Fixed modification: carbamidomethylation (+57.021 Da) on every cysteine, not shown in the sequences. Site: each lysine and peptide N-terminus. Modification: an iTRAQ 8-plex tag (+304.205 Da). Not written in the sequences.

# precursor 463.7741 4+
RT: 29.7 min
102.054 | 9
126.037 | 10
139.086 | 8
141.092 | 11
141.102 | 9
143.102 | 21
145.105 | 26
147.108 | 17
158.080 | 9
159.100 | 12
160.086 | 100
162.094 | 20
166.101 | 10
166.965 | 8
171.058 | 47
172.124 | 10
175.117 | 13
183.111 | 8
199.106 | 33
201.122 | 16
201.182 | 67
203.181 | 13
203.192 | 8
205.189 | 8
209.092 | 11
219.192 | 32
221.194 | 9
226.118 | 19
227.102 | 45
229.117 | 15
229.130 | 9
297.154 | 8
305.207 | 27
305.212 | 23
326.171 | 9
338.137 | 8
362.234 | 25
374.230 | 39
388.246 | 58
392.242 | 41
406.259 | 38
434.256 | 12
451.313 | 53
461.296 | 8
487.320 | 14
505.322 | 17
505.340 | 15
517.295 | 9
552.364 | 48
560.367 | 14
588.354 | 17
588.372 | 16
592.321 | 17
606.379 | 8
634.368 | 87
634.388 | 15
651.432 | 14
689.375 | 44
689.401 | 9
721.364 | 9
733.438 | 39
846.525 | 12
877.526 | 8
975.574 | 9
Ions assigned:
ion	m/z
immonium E	102.054
intact tag	305.212
int. PEV	326.171
b1	406.259
y1	451.313
b2-H2O	487.320
b2	505.322
y2	552.364
a3	606.379
b3	634.368
y3	651.432
b4	733.438
b5	846.525
y5	877.526
Best hit: TVEVLEPEVTK
Match probability: 99%
Elemental formula: C69[13C]14H142N18[15N]2O26
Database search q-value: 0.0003
Neutral mass: 1851.067 Da
Residues the ladder does not order: P7-E8

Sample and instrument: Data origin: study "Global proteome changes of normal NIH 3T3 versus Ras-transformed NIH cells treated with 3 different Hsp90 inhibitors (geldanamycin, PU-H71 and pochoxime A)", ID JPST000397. The sample was obtained from Mus musculus. Recorded for this sample: material: cultured fibroblast cells; time: 24 h treatment; medium: DMEM with 10% fetal bovine serum; mixed in run: normal NIH-3T3 and Ras-transformed NIH-3T3 cells treated with vehicle (DMSO), geldanamycin, PU-H71 or pochoxime A. Proteolysis was carried out with trypsin. Run on TripleTOF 5600.